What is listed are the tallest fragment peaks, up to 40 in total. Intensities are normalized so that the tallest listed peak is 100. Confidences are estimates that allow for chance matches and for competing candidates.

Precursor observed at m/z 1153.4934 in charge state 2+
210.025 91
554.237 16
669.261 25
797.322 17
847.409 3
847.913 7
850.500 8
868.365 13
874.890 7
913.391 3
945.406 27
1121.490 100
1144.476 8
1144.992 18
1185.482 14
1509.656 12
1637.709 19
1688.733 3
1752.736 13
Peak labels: 554.237 b5; 669.261 b6; 797.322 b8; 868.365 b9; 945.406 y16^2+; 1121.490 y8; 1144.476 precursor-18^2+; 1144.992 precursor-17^2+; 1185.482 b12; 1509.656 y12; 1637.709 y14; 1688.733 y15-64; 1752.736 y15
Putative peptide: MGEVHDGAATTDWM[+15.9949]VQEQER (probable)
Mods: oxidation on M14
Formula: C94H144N28O36S2
Monoisotopic mass: 2304.9739 Da
Intensity explained: 70%
Backbone bonds with an ion: 6 of 19
Organism: Pseudomonas putida
Order not shown by the fragments: M1-V4, G7-A8, T10-D12, W13-R20

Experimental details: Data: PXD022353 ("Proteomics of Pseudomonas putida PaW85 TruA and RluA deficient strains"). Sampled organism(s): Pseudomonas putida KT2440. Sample details: strain: PaW85 (KT2440 isogenic); material: whole cells; genotype: wild type; medium: M9 glucose + casamino acids; time: mid-log phase. Protease used: trypsin. Instrument used: LTQ Orbitrap XL.